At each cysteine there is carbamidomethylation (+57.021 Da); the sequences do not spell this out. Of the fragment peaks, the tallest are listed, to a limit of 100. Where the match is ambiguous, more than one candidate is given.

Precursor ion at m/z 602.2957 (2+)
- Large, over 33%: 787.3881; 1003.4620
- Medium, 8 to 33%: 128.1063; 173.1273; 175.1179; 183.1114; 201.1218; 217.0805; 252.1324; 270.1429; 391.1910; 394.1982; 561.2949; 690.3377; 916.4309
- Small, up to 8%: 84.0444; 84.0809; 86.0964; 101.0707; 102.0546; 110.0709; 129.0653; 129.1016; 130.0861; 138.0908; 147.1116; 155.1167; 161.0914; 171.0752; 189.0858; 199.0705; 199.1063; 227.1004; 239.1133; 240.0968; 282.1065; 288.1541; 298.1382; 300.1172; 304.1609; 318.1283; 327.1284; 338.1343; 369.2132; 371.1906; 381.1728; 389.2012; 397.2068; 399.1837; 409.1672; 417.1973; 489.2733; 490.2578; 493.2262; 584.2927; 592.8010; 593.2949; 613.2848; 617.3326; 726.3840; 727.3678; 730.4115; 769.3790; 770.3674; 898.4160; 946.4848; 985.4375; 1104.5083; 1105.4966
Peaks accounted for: {"84.04": "immonium E-H2O", "102.05": "immonium E", "161.09": "internal TS-CO", "171.08": "internal TS-H2O", "173.13": "a2+", "175.12": "y1+", "183.11": "b2-H2O+", "189.09": "internal TS", "199.07": "internal SE-H2O", "199.11": "internal EP-CO", "201.12": "b2+", "217.08": "internal SE", "227.10": "internal EP", "270.14": "b3-H2O+", "288.15": "b3+", "298.14": "internal PEA", "300.12": "internal TSE-H2O", "304.16": "y2+", "318.13": "internal TSE", "389.20": "a4+", "391.19": "y3+", "394.20": "y7++", "397.21": "internal PEAV", "399.18": "b4-H2O+", "417.20": "b4+", "490.26": "y4+", "493.23": "y9-H2O++", "561.29": "y5+", "690.34": "y6+", "769.38": "y7-H2O+", "770.37": "y7-NH3+", "787.39": "y7+", "898.42": "y8-H2O+", "916.43": "y8+", "1003.46": "y9+", "1104.51": "y10+"}
Top candidate: VTSEPEAVSER
How sure: 0.99
Alternative assignments: none
Chemical formula: C49H82N14O21
Monoisotopic mass: 1202.5779 Da
Measured neutral mass: 1202.577 Da
Probable co-eluting peptide: QQSELQSQVR (2+, m/z 601.81): y4+ 489.27, y5+ 617.33, y6+ 730.41, y8+ 946.48

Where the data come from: The sample was sourced from Mus musculus. Sample conditions: treatment: proximity labeling with Lamp1 bait. Digestion: trypsin. MS/MS on Q Exactive, fragmentation by HCD.